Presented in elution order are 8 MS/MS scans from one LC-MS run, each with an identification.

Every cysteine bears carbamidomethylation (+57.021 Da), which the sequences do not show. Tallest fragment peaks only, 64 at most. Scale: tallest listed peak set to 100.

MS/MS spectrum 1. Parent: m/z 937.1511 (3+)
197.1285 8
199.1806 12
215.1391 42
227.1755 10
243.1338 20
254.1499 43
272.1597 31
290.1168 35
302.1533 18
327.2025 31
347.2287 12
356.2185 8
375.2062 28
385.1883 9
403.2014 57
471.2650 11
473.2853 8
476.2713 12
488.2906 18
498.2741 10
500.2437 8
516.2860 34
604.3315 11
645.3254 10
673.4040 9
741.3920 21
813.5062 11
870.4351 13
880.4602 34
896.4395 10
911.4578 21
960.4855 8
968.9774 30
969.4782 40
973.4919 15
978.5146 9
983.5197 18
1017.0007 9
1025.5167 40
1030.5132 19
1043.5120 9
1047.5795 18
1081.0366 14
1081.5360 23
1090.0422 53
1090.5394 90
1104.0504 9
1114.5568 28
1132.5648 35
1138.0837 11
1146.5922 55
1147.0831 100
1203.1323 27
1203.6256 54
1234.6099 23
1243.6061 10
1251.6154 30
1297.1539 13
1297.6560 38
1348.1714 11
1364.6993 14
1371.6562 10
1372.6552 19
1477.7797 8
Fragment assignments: 197.1285 = b2-H2O, 199.1806 = internal LL-CO, 215.1391 = b2, 227.1755 = internal LL, 243.1338 = internal LE, 254.1499 = b3-H2O, 272.1597 = b3, 290.1168 = internal TGM, 302.1533 = internal GML, 347.2287 = y3, 356.2185 = internal LLE, 375.2062 = a4, 385.1883 = b4-H2O, 403.2014 = b4, 476.2713 = y4, 488.2906 = a5, 498.2741 = b5-H2O, 516.2860 = b5, 604.3315 = y5, 741.3920 = y6, 870.4351 = y7, 911.4578 = y15^2, 968.9774 = y16^2, 969.4782 = y16^2 isotope, 983.5197 = y8, 1017.0007 = y17-NH3^2, 1025.5167 = y17^2, 1081.0366 = y18-H2O^2, 1081.5360 = y18-NH3^2, 1090.0422 = y18^2, 1090.5394 = y18^2 isotope, 1114.5568 = y9, 1146.5922 = y19^2, 1203.1323 = y20^2, 1203.6256 = y20^2 isotope, 1251.6154 = y10, 1297.1539 = y22^2, 1297.6560 = y22^2 isotope, 1364.6993 = y11, 1477.7797 = y12
Peptide call: ITGMLLEIDNTELLHMLEHQESLK picked at isotope +2 (99%)

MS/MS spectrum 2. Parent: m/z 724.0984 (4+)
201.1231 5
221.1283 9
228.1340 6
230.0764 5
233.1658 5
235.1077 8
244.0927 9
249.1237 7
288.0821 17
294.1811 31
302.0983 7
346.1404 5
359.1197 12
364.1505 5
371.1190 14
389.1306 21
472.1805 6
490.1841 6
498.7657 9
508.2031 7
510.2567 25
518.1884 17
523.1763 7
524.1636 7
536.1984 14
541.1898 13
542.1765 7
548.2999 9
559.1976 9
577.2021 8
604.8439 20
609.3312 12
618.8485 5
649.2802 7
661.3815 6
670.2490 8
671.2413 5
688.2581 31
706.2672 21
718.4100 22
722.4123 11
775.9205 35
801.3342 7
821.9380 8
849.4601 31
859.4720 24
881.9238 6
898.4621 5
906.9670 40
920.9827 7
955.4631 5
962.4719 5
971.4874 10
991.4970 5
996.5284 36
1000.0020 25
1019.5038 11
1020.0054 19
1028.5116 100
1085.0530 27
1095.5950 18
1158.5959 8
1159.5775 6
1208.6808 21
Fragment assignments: 221.1283 = internal TF-CO, 228.1340 = internal NI, 230.0764 = internal DN, 244.0927 = internal GGE, 249.1237 = internal TF, 288.0821 = internal N(deam)GD, 294.1811 = y2, 302.0983 = internal GED, 346.1404 = internal DTF-H2O, 359.1197 = internal GGED, 364.1505 = internal DTF, 389.1306 = internal TN(deam)GD, 498.7657 = y8^2, 510.2567 = y4, 548.2999 = y9^2, 559.1976 = b6-H2O, 577.2021 = b6, 604.8439 = y10^2, 609.3312 = y5, 661.3815 = y11^2, 706.2672 = b7-H2O, 718.4100 = y12^2, 722.4123 = y6, 775.9205 = y13^2, 849.4601 = y14^2, 859.4720 = y7, 898.4621 = y15-NH3^2, 906.9670 = y15^2, 962.4719 = y16-H2O^2, 971.4874 = y16^2, 991.4970 = y17-NH3^2, 996.5284 = y8, 1000.0020 = y17^2, 1019.5038 = y18-H2O^2, 1020.0054 = y18-NH3^2, 1028.5116 = y18^2, 1085.0530 = y19^2, 1095.5950 = y9, 1158.5959 = y20^2, 1208.6808 = y10
Peptide call: STN(deam)GDTFLGGEDFDNILVHHLVSEFK picked at isotope +1 (90%)

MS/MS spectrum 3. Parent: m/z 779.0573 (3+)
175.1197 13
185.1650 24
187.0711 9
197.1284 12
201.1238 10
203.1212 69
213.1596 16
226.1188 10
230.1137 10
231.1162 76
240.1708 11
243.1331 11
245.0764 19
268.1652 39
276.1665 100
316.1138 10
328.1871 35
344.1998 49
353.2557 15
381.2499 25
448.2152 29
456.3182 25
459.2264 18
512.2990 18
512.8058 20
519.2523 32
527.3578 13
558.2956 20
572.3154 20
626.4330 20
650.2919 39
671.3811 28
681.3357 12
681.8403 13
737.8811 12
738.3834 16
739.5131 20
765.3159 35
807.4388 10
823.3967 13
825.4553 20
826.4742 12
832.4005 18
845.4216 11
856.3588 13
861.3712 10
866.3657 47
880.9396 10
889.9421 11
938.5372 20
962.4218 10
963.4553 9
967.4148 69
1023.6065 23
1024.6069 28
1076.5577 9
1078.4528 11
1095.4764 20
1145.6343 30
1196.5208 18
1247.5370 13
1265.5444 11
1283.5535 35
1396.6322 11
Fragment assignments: 175.1197 = y1, 185.1650 = internal VL-CO, 201.1238 = internal IS, 203.1212 = a2, 213.1596 = internal VL, 230.1137 = internal TQ, 231.1162 = b2, 268.1652 = internal LPG, 276.1665 = y2, 328.1871 = internal LVD, 344.1998 = b3, 381.2499 = internal LPGI, 448.2152 = y4, 519.2523 = y5, 558.2956 = b5, 650.2919 = y6, 671.3811 = b6, 765.3159 = y7, 807.4388 = b8-H2O, 823.3967 = y16-H2O^2, 825.4553 = b8, 832.4005 = y16^2, 866.3657 = y8, 938.5372 = b9, 967.4148 = y9, 1078.4528 = y10-NH3, 1095.4764 = y10, 1196.5208 = y11, 1265.5444 = y12-H2O, 1283.5535 = y12, 1396.6322 = y13
Peptide call: MVLVDLPGIISTQTTDMAGDTR picked at isotope +1 (90%)

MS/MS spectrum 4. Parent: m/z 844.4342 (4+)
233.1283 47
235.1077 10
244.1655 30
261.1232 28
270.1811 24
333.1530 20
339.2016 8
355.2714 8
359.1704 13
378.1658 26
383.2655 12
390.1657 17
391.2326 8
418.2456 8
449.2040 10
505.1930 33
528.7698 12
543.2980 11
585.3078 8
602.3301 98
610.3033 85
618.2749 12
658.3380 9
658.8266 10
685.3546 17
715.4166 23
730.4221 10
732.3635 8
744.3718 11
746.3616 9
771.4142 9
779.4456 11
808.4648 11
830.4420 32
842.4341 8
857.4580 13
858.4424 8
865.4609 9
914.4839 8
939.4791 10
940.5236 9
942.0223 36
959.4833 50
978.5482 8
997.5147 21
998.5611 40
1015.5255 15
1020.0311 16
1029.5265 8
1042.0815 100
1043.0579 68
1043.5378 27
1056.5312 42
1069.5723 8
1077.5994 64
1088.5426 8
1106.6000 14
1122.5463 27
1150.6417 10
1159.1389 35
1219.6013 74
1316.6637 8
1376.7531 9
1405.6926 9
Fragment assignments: 244.1655 = y2, 270.1811 = b3, 355.2714 = a4, 359.1704 = internal PNF, 383.2655 = b4, 390.1657 = internal PYE, 391.2326 = y3, 505.1930 = internal PYED, 543.2980 = b5, 585.3078 = y5-NH3, 602.3301 = y5, 610.3033 = y10^2, 618.2749 = internal PYEDI, 658.3380 = y11-NH3^2, 715.4166 = y6, 744.3718 = b8, 830.4420 = y7, 857.4580 = b9, 914.4839 = b10, 959.4833 = y8, 1015.5255 = b11, 1122.5463 = y9, 1219.6013 = y10
Peptide call: VGIICGSGLGTLADALDDKIAIPYEDIPNFPK picked at isotope +2 (90%)

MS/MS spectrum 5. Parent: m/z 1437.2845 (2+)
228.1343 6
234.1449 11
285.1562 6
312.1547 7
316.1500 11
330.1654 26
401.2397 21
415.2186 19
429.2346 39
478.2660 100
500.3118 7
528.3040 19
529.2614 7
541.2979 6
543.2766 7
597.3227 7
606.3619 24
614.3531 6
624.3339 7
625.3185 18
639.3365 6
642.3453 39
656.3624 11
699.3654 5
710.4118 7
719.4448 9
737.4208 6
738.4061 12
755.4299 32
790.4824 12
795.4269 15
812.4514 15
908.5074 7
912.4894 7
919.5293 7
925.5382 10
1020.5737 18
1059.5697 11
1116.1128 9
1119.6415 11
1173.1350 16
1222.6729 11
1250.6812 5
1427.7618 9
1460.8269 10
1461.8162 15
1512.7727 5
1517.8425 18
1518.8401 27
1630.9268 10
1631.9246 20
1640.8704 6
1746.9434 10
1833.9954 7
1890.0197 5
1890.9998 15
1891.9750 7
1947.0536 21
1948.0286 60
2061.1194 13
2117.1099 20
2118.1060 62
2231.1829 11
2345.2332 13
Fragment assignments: 228.1343 = internal NI, 234.1449 = y2, 285.1562 = internal NIG, 312.1547 = b3-H2O, 316.1500 = internal TDV, 330.1654 = b3, 401.2397 = a4, 415.2186 = internal TDVV, 429.2346 = b4, 478.2660 = y4, 500.3118 = a5, 528.3040 = b5, 606.3619 = y5, 614.3531 = a6, 624.3339 = b6-H2O, 625.3185 = b6-NH3, 642.3453 = b6, 719.4448 = y6, 737.4208 = b7-H2O, 738.4061 = b7-NH3, 755.4299 = b7, 790.4824 = y7, 795.4269 = b8-NH3, 812.4514 = b8, 908.5074 = b9-NH3, 919.5293 = y8, 925.5382 = b9, 1020.5737 = y9, 1119.6415 = y10, 1250.6812 = y11, 1427.7618 = precursor-NH3^2, 1460.8269 = y13, 1517.8425 = y14, 1518.8401 = y14 isotope, 1630.9268 = y15, 1631.9246 = y15 isotope, 1890.0197 = y18
Peptide call: ITDVVNIGIGGSDLGPLMVTEALKPFSK picked at isotope +2 (99%)

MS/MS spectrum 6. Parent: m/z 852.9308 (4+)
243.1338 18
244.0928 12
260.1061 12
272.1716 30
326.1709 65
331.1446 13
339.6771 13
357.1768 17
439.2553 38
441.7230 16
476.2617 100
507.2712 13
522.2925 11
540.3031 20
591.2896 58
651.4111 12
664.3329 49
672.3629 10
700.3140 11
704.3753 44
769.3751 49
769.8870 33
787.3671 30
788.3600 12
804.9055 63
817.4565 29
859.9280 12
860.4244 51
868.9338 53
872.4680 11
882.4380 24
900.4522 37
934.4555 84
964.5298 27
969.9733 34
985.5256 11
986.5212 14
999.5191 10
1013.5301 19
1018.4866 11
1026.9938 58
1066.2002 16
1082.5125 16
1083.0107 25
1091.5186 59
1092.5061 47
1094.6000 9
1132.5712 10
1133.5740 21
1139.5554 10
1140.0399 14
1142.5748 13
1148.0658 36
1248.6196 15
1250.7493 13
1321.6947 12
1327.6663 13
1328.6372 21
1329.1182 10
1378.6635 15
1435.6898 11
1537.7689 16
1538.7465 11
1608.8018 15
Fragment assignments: 243.1338 = internal EI, 244.0928 = internal EN, 260.1061 = internal MQ, 272.1716 = y2, 326.1709 = internal PVE, 331.1446 = internal AMQ, 357.1768 = internal LEN, 439.2553 = internal PVEI, 476.2617 = y4, 540.3031 = internal PVEIT, 591.2896 = y5, 651.4111 = b6, 704.3753 = y6, 804.9055 = y14^2, 817.4565 = y7, 859.9280 = y15-H2O^2, 860.4244 = y15-NH3^2, 868.9338 = y15^2, 934.4555 = y16^2, 964.5298 = y8, 969.9733 = y17^2, 999.5191 = b9, 1018.4866 = y18-NH3^2, 1026.9938 = y18^2, 1082.5125 = y19-H2O^2, 1083.0107 = y19-NH3^2, 1091.5186 = y19^2, 1094.6000 = b10-H2O, 1139.5554 = y20-NH3^2, 1148.0658 = y20^2, 1321.6947 = y11, 1378.6635 = y24^2, 1537.7689 = y13, 1608.8018 = y14
Peptide call: IVPVEITCSLLENAMQASENDKFLIDGFPR picked at isotope +2 (99%)

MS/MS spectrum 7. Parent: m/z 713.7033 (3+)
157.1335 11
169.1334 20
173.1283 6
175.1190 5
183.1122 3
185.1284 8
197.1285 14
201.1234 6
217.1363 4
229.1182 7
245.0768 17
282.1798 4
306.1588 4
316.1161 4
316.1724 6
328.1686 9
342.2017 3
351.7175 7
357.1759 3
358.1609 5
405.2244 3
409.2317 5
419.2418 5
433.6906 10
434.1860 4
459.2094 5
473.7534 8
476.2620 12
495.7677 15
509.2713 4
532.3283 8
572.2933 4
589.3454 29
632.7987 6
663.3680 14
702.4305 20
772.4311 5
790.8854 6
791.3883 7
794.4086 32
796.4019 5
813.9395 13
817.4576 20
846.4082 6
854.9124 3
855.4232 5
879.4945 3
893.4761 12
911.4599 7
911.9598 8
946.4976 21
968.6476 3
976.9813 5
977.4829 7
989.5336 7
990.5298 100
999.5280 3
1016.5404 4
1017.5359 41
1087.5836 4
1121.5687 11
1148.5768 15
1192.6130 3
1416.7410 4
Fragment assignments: 157.1335 = internal LA-CO, 169.1334 = internal PV-CO, 175.1190 = y1, 185.1284 = internal LA, 197.1285 = internal PV, 201.1234 = internal ID-CO, 229.1182 = internal ID, 245.0768 = internal DE, 282.1798 = internal PLA, 306.1588 = y2, 316.1161 = internal DEA, 328.1686 = internal MPV, 342.2017 = internal LID, 351.7175 = b7^2, 358.1609 = internal IDE, 405.2244 = b4, 409.2317 = b8^2, 419.2418 = y3, 459.2094 = internal MPVM, 473.7534 = b9^2, 476.2620 = b5, 495.7677 = y8^2, 509.2713 = b10^2, 532.3283 = y4, 572.2933 = internal PVMMI, 589.3454 = b6, 663.3680 = y5, 702.4305 = b7, 794.4086 = y6, 817.4576 = b8, 893.4761 = y7, 946.4976 = b9, 990.5298 = y8, 999.5280 = b10-H2O, 1017.5359 = b10, 1121.5687 = y9, 1148.5768 = b11, 1192.6130 = y10
Peptide call: HGPLALIDEAMPVMMIIMR picked at isotope +1 (99%)

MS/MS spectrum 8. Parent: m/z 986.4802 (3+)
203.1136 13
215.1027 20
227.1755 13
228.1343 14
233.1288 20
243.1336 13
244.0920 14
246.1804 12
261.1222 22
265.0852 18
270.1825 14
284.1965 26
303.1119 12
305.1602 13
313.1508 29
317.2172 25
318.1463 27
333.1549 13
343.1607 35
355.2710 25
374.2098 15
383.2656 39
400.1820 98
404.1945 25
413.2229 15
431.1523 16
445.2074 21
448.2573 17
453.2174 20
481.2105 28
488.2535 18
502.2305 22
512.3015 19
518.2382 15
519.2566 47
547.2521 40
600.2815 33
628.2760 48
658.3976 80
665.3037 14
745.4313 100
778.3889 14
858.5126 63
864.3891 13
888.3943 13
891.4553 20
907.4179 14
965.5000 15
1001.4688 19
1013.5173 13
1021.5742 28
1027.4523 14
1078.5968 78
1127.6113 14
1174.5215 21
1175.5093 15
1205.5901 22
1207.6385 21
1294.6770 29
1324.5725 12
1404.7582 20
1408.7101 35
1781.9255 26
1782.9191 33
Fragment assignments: 215.1027 = b2, 228.1343 = internal VQ, 233.1288 = internal PY-CO, 246.1804 = y2, 261.1222 = internal PY, 317.2172 = y3, 318.1463 = internal PGY, 333.1549 = internal QGF, 343.1607 = b3, 374.2098 = internal PYL, 400.1820 = b4, 413.2229 = internal PLMA, 448.2573 = y4, 481.2105 = internal PGYY, 488.2535 = internal PYLN, 519.2566 = a5, 547.2521 = b5, 628.2760 = internal PGYYF, 658.3976 = y6, 745.4313 = y7, 858.5126 = y8, 864.3891 = b8, 891.4553 = y16^2, 1021.5742 = y9, 1027.4523 = b9, 1078.5968 = y10, 1174.5215 = b10, 1207.6385 = y11, 1294.6770 = y12, 1408.7101 = y13, 1781.9255 = y16, 1782.9191 = y16 isotope
Peptide call: DVQGFPGYYFPYLNSEGYLSPLMAVK picked at isotope +2 (99%)

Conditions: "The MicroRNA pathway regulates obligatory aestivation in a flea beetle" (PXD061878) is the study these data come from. The sample was prepared from Psylliodes chrysocephalus. Experimental condition: material: whole body, adult females (pool of 4). The proteins had been digested by trypsin. The spectra come from Q Exactive, and fragmentation was by HCD.